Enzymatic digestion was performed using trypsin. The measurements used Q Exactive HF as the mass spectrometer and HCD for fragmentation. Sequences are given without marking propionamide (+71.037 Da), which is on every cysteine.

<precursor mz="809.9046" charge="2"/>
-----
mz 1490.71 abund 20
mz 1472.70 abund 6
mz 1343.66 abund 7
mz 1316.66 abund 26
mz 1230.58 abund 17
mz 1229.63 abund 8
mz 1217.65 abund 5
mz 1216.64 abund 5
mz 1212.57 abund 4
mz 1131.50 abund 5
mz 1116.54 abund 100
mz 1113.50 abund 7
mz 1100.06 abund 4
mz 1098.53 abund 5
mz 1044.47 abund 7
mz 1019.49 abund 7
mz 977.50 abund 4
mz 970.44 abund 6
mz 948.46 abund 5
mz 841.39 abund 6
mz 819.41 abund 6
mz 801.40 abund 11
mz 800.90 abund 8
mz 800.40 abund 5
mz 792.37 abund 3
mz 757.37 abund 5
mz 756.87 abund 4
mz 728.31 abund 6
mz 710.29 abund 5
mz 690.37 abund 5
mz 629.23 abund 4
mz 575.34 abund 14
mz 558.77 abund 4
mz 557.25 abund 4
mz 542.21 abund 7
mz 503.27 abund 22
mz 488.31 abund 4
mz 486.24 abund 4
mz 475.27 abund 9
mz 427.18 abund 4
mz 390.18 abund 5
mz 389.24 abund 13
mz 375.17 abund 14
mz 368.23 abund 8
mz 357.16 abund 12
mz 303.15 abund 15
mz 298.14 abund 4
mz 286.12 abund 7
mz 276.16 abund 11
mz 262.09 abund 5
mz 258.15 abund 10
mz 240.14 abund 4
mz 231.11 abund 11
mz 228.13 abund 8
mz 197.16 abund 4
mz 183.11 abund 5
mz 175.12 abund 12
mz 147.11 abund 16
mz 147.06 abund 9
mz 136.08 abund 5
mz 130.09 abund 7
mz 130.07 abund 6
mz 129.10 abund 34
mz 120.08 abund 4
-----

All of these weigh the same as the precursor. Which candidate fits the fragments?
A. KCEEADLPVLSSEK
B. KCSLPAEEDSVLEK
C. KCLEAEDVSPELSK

Answer: B
Matched b and y ions: 7 for A, 23 for B and 5 for C.

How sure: high
Fragment assignments:
  147.11 y1
  276.16 y2
  389.24 y3
  488.31 y4
  575.34 y5
  690.37 y6
  819.41 y7
  948.46 y8
  1019.49 y9
  1116.54 y10
  558.77 y10++
  1229.63 y11
  1316.66 y12
  1490.71 y13
  303.15 b2
  390.18 b3
  503.27 b4
  800.40 b7
  1044.47 b9
  1131.50 b10
  1230.58 b11
  1343.66 b12
  1472.70 b13
  129.10 y1-H2O
  130.09 y1-NH3
  258.15 y2-H2O
  1098.53 y10-H2O
  286.12 b2-NH3
  486.24 b4-NH3
  1113.50 b10-H2O
  557.25 b10-H2O++
  1212.57 b11-H2O
  475.27 a4
  800.90 parent-H2O++
  801.40 parent-NH3++
  262.09 internal CS
  298.14 internal PAE
  357.16 internal CSL-H2O
  375.17 internal CSL
  427.18 internal PAEE
  542.21 internal PAEED